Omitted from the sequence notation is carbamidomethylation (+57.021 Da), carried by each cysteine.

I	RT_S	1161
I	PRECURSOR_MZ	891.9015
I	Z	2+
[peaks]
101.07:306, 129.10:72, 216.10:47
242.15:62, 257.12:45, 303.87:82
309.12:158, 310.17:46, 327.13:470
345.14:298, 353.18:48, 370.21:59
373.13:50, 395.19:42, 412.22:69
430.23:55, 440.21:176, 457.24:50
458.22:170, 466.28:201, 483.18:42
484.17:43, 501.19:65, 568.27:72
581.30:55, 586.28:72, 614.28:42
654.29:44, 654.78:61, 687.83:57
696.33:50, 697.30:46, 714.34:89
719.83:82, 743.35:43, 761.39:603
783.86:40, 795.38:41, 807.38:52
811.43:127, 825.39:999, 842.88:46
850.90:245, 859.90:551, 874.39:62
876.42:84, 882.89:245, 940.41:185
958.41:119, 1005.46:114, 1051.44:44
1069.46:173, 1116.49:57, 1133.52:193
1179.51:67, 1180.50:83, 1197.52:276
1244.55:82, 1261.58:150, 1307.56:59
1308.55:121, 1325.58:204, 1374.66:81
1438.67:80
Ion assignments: 310.17: y2+ +YK | 466.28: y3+ +R | 581.30: y4+ +D | 825.39: y6+ +PM(ox) | 940.41: y7+ +D | 1069.46: y8+ +E | 1197.52: y9+ +Q | 1325.58: y10+ +Q | 1438.67: y11+ +L | 719.83: y11++ | 783.86: y12++ +Q | 345.14: b3+ +ESQ | 458.22: b4+ +L | 586.28: b5+ +Q | 714.34: b6+ +Q | 958.41: b8+ +ED | 129.10: y1-H2O+ | 761.39: y6-CH4SO+ | 807.38: y6-H2O+ | 876.42: y7-CH4SO+ | 1005.46: y8-CH4SO+ | 1133.52: y9-CH4SO+ | 1179.51: y9-H2O+ | 1180.50: y9-NH3+ | 1261.58: y10-CH4SO+ | 1307.56: y10-H2O+ | 1308.55: y10-NH3+ | 654.29: y10-H2O++ | 654.78: y10-NH3++ | 1374.66: y11-CH4SO+ | 687.83: y11-CH4SO++ | 327.13: b3-H2O+ | 440.21: b4-H2O+ | 568.27: b5-H2O+ | 696.33: b6-H2O+ | 430.23: a4+ | 859.90: precursor-CH4SO++ | 882.89: precursor-H2O++ | 216.10: int(SQ) | 242.15: int(QL) | 257.12: int(QQ) | 370.21: int(QLQ) | 373.13: int(QED) | 457.24: int(SQLQ) | 501.19: int(QQED) | 101.07: imm. Q
Putative peptide: ESQLQQEDPM(ox)DRYK, 99%
Elemental formula: C73H115N21O29S; Mass error: -0.3 ppm; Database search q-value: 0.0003; Protein: Rab GTPase-activating protein 1-like (RABGAP1L, Q5R372); Organism: Homo sapiens; Measured neutral mass: 1781.788 Da; Order not fixed by the main ion series: E1-S2, P9-M10, Y13-K14

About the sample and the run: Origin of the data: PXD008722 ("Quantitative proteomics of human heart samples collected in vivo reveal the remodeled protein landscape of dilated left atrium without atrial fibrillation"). The sample was prepared from Homo sapiens. Recorded for this sample: material: right atrium biopsy; clinical group: mitral valve regurgitation; fraction: 1. Proteolysis: trypsin. Mass spectrometer Q Exactive, fragmentation HCD.